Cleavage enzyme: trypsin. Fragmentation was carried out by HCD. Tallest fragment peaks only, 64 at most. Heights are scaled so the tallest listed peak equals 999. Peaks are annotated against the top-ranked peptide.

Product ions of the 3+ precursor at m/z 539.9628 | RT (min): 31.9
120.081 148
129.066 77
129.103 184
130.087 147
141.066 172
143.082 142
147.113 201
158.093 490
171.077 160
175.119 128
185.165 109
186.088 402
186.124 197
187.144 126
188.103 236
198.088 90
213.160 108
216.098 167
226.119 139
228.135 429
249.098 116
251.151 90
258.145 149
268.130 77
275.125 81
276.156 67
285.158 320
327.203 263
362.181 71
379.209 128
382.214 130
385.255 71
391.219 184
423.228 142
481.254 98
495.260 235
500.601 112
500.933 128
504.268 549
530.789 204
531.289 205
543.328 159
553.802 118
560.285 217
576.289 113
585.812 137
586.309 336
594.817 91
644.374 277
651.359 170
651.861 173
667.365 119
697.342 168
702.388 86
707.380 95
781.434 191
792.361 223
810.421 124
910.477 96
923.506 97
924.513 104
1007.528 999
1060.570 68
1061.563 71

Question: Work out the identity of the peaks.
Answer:
y1+: 175.119
y3+: 385.255
y5+: 543.328
y6+: 644.374
y7+: 781.434
y7++: 391.219
y8+: 910.477
y9+: 1007.528
y9++: 504.268
y10++: 553.802
y12++: 667.365
b2+: 186.088
b3+: 285.158
y7-H2O++: 382.214
b3-NH3+: 268.130
b5-NH3+: 495.260
a2+: 158.093
VIN internal: 327.203

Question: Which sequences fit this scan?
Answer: NAVINVPEHTGTPLR
How sure: very high, 99%
Also possible: none in contention

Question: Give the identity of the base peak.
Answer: The peak at m/z 1007.528 comes from y9+, that is, the last 9 residues (PEHTGTPLR), charge 1+.